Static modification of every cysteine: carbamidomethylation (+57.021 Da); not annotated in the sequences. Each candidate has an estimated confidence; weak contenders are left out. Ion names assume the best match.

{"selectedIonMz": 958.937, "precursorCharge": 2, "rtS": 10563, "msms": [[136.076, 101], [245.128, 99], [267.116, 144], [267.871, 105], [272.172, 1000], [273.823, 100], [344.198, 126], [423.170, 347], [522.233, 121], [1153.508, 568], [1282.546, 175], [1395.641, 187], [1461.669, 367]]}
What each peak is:
y_2: 272.172
y_9: 1153.508
y_10: 1282.546
y_11: 1395.641
b_3: 423.170
b_4: 522.233
a_2: 267.116
internal PF: 245.128
imm Y: 136.076
Possible identities:
  YMQVLEPFFNNM(ox)DPR [weak]
  YMQVLEPYFNNMDPR [very weak]
More than one peptide fits the precursor and some of the fragments.
Precursor neutral mass: 1915.859 Da

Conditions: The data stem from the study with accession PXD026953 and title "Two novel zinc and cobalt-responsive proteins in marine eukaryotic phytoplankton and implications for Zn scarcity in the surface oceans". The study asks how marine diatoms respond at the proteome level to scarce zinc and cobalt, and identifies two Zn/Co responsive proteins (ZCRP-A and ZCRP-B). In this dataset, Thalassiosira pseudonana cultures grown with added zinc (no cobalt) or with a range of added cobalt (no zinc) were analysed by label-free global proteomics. The enzyme used for digestion was trypsin. Spectra from Q Exactive.